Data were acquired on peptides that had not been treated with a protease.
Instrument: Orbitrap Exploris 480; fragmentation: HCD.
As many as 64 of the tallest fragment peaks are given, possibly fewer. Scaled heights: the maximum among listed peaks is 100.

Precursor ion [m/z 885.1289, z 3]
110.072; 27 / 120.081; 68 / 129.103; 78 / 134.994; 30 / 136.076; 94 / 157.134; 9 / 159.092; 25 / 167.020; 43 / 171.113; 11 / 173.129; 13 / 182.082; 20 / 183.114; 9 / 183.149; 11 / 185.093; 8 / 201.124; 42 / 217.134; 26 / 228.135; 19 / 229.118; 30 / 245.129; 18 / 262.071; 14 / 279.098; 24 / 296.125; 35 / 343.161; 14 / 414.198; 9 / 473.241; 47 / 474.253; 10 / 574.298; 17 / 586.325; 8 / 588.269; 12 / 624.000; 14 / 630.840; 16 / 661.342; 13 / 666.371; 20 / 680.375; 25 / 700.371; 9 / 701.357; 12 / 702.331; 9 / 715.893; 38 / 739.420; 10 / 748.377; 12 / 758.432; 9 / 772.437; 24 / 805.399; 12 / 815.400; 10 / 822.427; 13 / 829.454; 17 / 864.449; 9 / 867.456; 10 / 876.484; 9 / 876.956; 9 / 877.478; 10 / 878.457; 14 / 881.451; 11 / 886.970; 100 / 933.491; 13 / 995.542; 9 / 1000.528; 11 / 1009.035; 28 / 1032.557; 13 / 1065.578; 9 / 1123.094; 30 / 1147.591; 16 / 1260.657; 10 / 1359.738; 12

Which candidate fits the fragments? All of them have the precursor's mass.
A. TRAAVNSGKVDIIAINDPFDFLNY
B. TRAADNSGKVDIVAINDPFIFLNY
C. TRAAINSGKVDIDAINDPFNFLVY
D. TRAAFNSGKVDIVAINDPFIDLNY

Option D, TRAAFNSGKVDIVAINDPFIDLNY.

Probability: 0.99
Assigned peaks: 120.081 (imm F); 136.076 (imm Y); 171.113 (internal-VA); 182.082 (y1); 201.124 (internal-DI-CO); 217.134 (internal-PF-CO); 228.135 (internal-IN); 229.118 (internal-DI); 245.129 (internal-PF); 279.098 (y2-NH3); 296.125 (y2); 343.161 (internal-IND); 414.198 (internal-AIND); 473.241 (internal-DPFI); 574.298 (b11^2+); 586.325 (internal-PFIDL); 630.840 (b12^2+); 661.342 (b6); 680.375 (b13^2+); 700.371 (internal-PFIDLN); 715.893 (b14^2+); 748.377 (b7); 772.437 (b15^2+); 805.399 (b8); 829.454 (b16^2+); 878.457 (b17-NH3^2+); 881.451 (y7); 886.970 (b17^2+); 933.491 (b9); 1000.528 (b19-NH3^2+); 1009.035 (b19^2+); 1032.557 (b10); 1065.578 (b20^2+); 1123.094 (b21^2+); 1147.591 (b11); 1260.657 (b12); 1359.738 (b13)